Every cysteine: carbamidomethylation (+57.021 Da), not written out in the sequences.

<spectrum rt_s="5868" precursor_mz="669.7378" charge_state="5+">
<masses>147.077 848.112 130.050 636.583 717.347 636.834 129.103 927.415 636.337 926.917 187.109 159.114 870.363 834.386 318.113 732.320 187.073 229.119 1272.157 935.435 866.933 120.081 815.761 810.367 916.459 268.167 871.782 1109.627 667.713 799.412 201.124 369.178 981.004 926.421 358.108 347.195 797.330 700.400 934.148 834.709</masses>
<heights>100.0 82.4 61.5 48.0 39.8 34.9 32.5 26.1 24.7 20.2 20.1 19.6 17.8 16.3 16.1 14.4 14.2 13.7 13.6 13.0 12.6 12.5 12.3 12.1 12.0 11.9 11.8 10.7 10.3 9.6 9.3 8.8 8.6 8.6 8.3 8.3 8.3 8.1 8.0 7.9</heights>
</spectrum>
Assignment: VSVEMDAAPGVDLTKVLADMREQYEHLAEK (90%)
Modified residues: none
Formula: C144H234N38O49S2
Calculated monoisotopic mass: 3343.6428 Da
Error: +2.9 ppm
Intensity explained: 38%
Bond coverage: 9 of 29
Neutral mass: 3343.653 Da
Order not fixed by the main ion series: V1-S2, V3-A7, G10-K15, A18-D19, M20-L27, A28-K30
Peak assignments: 347.195 -> y3 | 717.347 -> y11^2 | 810.367 -> y13^2 | 866.933 -> y14^2 | 916.459 -> y15^2 | 815.761 -> y21^3 | 848.112 -> y22^3 | 871.782 -> y23^3 | 187.109 -> b2 | 732.320 -> b7 | 129.103 -> y1-18 | 268.167 -> b3-18 | 159.114 -> a2 | 318.113 -> int. MDA | 369.178 -> int. PGVD

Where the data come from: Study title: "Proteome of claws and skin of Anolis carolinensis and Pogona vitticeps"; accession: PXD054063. The study's record names Anolis carolinensis and Pogona vitticeps. Recorded for this sample: material: back skin. Digestion was done with trypsin. Peptides were fragmented with HCD and the spectra were recorded on Orbitrap Exploris 480.